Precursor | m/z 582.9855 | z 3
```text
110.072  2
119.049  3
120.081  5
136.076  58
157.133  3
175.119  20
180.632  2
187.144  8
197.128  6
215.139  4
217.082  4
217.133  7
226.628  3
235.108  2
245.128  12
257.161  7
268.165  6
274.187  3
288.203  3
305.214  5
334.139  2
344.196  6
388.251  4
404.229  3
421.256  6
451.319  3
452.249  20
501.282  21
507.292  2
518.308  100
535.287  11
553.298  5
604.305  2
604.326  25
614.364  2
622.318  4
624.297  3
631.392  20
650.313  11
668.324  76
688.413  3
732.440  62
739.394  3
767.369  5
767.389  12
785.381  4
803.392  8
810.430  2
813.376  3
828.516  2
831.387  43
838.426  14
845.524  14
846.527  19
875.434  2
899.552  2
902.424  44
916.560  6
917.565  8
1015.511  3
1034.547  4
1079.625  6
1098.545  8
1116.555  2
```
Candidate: (tmtpro)-M(ox)TDYALTIPFVR (confidence 99%)
Modified residues: a TMTpro tag on the N-terminus and oxidation on M1; Chemical formula: C74[13C]7H128N16[15N]2O22S; Calculated mass: 1745.9347 Da; Explained intensity: 87%; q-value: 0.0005; Protein match: Trifunctional enzyme subunit alpha, mitochondrial (HADHA, A0A9F2NGY9); Stretches of unproven order: none
Explained peaks:
m/z 120.081: imm F
m/z 136.076: imm Y
m/z 175.119: y1
m/z 187.144: int LT-CO
m/z 197.128: int LT-H2O
m/z 215.139: int LT
m/z 217.082: int TD
m/z 217.133: int PF-CO
m/z 235.108: int YA
m/z 245.128: int PF
m/z 257.161: y2-NH3
m/z 274.187: y2
m/z 305.214: cleaved tag
m/z 344.196: int PFV
m/z 404.229: y3-NH3
m/z 421.256: y3
m/z 452.249: b1
m/z 501.282: y4-NH3
m/z 518.308: y4
m/z 535.287: b2-H2O
m/z 553.298: b2
m/z 604.326: b3-CH4SO
m/z 614.364: y5-NH3
m/z 631.392: y5
m/z 650.313: b3-H2O
m/z 668.324: b3
m/z 732.440: y6
m/z 767.389: b4-CH4SO
m/z 803.392: a4
m/z 813.376: b4-H2O
m/z 831.387: b4
m/z 838.426: b5-CH4SO
m/z 845.524: y7
m/z 902.424: b5
m/z 916.560: y8
m/z 1015.511: b6
m/z 1079.625: y9
m/z 1098.545: b7-H2O
m/z 1116.555: b7

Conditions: The origin of the sample is Python bivittatus. Protease for the digest: trypsin. MS/MS acquired on Q Exactive HF-X. Peaks come from MaxQuant's processed lists, in which most multiply charged fragments are given as 1+.